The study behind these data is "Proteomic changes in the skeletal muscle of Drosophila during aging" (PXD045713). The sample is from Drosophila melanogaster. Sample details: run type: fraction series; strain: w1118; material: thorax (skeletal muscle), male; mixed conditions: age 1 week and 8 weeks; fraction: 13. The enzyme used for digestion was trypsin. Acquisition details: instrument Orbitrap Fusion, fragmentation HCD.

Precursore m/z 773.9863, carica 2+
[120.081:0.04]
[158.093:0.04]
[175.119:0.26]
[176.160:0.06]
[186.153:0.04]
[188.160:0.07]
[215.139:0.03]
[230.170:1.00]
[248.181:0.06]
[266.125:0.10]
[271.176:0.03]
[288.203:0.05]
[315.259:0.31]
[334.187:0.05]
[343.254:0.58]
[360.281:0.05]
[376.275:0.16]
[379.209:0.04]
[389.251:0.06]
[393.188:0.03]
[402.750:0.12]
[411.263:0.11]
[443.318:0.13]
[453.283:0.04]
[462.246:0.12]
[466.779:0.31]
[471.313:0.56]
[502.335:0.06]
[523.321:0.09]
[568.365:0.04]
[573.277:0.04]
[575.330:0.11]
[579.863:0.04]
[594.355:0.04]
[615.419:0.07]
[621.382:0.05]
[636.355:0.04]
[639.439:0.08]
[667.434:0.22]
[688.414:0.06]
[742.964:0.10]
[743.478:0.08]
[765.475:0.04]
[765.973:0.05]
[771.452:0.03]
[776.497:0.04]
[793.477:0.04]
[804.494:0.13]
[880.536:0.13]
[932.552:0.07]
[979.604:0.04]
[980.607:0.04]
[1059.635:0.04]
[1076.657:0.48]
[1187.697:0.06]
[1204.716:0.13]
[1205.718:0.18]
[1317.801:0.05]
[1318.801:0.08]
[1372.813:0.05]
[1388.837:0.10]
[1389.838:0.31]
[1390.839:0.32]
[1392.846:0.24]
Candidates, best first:
1) (+229.16)-LQPVHQILTLR	99%
PTMs: a TMT 6/10/11-plex tag on the N-terminus | Elemental formula: C68[13C]4H124N19[15N]O17 | Calculated monoisotopic mass: 1545.9558 Da | Error: +1.5 ppm | Explained intensity: 74% | Bond coverage: 10 of 10 | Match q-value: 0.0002 | Taxon: Drosophila melanogaster | Residues whose order the peaks leave open: none
Peak identities:
- 158.093: y1-NH3
- 175.119: y1
- 215.139: int. LT
- 230.170: intact tag
- 266.125: int. HQ
- 271.176: y2-NH3
- 288.203: y2
- 315.259: a1
- 334.187: int. PVH
- 343.254: b1
- 379.209: int. HQI
- 389.251: y3
- 402.750: b5++
- 443.318: a2
- 462.246: int. QPVH
- 466.779: b6++
- 471.313: b2
- 502.335: y4
- 523.321: b7++
- 568.365: b3
- 575.330: int. PVHQI
- 579.863: b8++
- 615.419: y5
- 621.382: b9-H2O++
- 639.439: a4
- 667.434: b4
- 688.414: int. PVHQIL
- 743.478: y6
- 765.475: precursor-NH3++
- 765.973: precursor-NH3++ 13C
- 776.497: a5
- 804.494: b5
- 880.536: y7
- 932.552: b6
- 979.604: y8
- 980.607: y8 13C
- 1059.635: y9-NH3
- 1076.657: y9
- 1187.697: y10-NH3
- 1204.716: y10
- 1205.718: y10 13C